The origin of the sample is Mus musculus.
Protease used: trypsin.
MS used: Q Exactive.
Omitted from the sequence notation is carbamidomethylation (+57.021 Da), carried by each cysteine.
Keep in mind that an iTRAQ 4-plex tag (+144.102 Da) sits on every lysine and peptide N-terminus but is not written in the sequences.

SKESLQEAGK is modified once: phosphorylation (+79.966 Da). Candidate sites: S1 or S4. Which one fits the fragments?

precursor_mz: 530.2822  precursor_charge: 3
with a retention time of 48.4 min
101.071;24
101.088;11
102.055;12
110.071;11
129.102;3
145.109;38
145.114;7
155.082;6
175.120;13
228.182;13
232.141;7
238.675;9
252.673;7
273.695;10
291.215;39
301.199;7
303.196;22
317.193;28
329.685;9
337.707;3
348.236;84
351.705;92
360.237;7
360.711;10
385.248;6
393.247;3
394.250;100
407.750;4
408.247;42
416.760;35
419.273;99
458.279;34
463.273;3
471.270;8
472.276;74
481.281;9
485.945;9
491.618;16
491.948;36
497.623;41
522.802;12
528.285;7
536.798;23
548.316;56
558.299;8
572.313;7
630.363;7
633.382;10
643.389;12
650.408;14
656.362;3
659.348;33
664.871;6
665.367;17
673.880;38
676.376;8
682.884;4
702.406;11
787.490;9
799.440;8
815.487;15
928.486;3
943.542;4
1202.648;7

Fits S4, not S1: b1+ at 232.141, b3++ at 317.193 and b3+ at 633.382. The position is S4, as in SKES[Phospho]LQEAGK.

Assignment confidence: firm
Fragment assignments:
m/z 101.07: imm Q
m/z 102.06: imm E
m/z 145.11: tag ion
m/z 232.14: b1+
m/z 252.67: b2++
m/z 291.22: y1+
m/z 317.19: b3++
m/z 329.69: y5-H2O++
m/z 348.24: y2+
m/z 351.71: b4-H3PO4++
m/z 408.25: b5-H3PO4++
m/z 419.27: y3+
m/z 472.28: b6-H3PO4++
m/z 497.62: parent-H3PO4+++
m/z 536.80: b7-H3PO4++
m/z 548.32: y4+
m/z 572.31: b8-H3PO4++
m/z 630.36: y9-H3PO4++
m/z 633.38: b3+
m/z 659.35: y5-NH3+
m/z 676.38: y5+
m/z 702.41: b4-H3PO4+
m/z 815.49: b5-H3PO4+
m/z 943.54: b6-H3PO4+